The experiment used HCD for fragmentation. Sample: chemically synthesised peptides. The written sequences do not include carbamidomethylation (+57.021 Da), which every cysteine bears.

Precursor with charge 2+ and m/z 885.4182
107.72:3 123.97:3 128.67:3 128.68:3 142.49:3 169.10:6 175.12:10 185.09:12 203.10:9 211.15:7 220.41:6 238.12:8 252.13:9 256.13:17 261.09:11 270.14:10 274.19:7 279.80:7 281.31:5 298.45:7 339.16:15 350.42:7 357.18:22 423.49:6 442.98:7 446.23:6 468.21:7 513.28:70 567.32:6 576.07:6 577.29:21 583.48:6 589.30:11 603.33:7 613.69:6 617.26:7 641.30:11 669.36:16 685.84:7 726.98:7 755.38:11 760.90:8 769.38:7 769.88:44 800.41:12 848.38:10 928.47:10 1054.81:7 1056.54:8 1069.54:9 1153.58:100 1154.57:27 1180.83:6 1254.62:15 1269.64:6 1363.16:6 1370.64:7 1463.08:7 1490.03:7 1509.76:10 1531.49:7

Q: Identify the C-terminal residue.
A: Arginine, R.

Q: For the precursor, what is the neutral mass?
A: 1768.822 Da; that is (m/z − 1.00728) times 2.

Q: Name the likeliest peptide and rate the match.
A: MEPSATPGAQMGVPPGSR
How sure: 99%

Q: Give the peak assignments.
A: 175.12 = y_1; 185.09 = int(PS); 238.12 = int(PSA-H2O); 252.13 = int(PPG); 256.13 = int(PSA); 261.09 = b_2; 270.14 = int(ATP); 339.16 = int(PPGS); 357.18 = int(PSAT); 513.28 = y_5; 577.29 = y_12++; 617.26 = b_6; 669.36 = y_7; 755.38 = y_16++; 800.41 = y_8; 928.47 = y_9; 1056.54 = y_11; 1153.58 = y_12; 1254.62 = y_13; 1509.76 = y_16